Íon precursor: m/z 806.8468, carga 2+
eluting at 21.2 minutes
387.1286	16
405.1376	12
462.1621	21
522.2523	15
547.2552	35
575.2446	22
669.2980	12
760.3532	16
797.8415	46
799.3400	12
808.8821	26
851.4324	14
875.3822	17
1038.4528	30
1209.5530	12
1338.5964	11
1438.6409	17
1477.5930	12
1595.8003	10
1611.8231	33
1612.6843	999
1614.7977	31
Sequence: (carb)-MTEGIYDHAEFEK, speculative, 35%
Measured neutral mass: 1611.679 Da
Assigned peaks:
- precursor, 1612.6843
- precursor-H2O(2+), 797.8415
- y8, 1038.4528
- b5, 575.2446
- b4, 462.1621
- y7, 875.3822
- y12, 1438.6409
- y6, 760.3532
- b3-H2O, 387.1286
- b3, 405.1376
- y11(2+), 669.2980

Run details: Protease used: trypsin.